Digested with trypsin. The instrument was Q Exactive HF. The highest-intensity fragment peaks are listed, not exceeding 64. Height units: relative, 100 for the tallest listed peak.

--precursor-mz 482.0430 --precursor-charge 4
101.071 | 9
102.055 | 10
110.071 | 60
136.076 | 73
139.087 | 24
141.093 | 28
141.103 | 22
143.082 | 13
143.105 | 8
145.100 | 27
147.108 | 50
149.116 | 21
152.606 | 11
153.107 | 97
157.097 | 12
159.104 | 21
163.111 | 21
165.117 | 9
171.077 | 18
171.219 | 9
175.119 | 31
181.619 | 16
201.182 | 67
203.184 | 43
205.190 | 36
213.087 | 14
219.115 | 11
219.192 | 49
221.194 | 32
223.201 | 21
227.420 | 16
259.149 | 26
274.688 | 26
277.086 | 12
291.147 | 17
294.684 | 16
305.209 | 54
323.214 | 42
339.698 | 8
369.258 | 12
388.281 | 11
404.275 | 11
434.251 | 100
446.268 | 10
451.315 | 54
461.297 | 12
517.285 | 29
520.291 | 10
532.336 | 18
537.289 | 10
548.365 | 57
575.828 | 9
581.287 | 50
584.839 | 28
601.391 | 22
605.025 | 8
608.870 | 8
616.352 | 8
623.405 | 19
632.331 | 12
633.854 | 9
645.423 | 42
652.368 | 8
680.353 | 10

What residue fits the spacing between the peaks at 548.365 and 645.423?
The step is 97.058; proline (P) has residue mass 97.053 and matches it.

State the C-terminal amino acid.
Lysine [K].

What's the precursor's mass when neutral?
1924.143 Da [(m/z − 1.00728) × 4].

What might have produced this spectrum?
  [+304.2054]-EM[+15.9949]VPAK[+304.2054]PPK[+304.2054], 99%

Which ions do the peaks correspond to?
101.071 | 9 n/a
102.055 | 10 E immonium
110.071 | 60 n/a
136.076 | 73 n/a
139.087 | 24 n/a
141.093 | 28 n/a
141.103 | 22 n/a
143.082 | 13 n/a
143.105 | 8 n/a
145.100 | 27 n/a
147.108 | 50 n/a
149.116 | 21 n/a
152.606 | 11 n/a
153.107 | 97 n/a
157.097 | 12 n/a
159.104 | 21 n/a
163.111 | 21 n/a
165.117 | 9 n/a
171.077 | 18 n/a
171.219 | 9 n/a
175.119 | 31 n/a
181.619 | 16 n/a
201.182 | 67 n/a
203.184 | 43 n/a
205.190 | 36 n/a
213.087 | 14 n/a
219.115 | 11 n/a
219.192 | 49 n/a
221.194 | 32 n/a
223.201 | 21 n/a
227.420 | 16 n/a
259.149 | 26 n/a
274.688 | 26 y2^2
277.086 | 12 n/a
291.147 | 17 n/a
294.684 | 16 n/a
305.209 | 54 tag ion
323.214 | 42 y3^2
339.698 | 8 n/a
369.258 | 12 n/a
388.281 | 11 n/a
404.275 | 11 n/a
434.251 | 100 b1
446.268 | 10 n/a
451.315 | 54 y1
461.297 | 12 n/a
517.285 | 29 b2-CH4SO
520.291 | 10 n/a
532.336 | 18 n/a
537.289 | 10 n/a
548.365 | 57 y2
575.828 | 9 n/a
581.287 | 50 b2
584.839 | 28 n/a
601.391 | 22 internal-PAK[+304.2054]
605.025 | 8 n/a
608.870 | 8 n/a
616.352 | 8 b3-CH4SO
623.405 | 19 y6^2
632.331 | 12 n/a
633.854 | 9 n/a
645.423 | 42 y3
652.368 | 8 a3
680.353 | 10 b3

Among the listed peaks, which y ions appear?
y1, y2, y3 and y6.

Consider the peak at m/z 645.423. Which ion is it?
m/z 645.423 is assigned as y3, that is, the last 3 residues (PPK), charge 1+.

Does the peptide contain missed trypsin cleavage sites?
None present.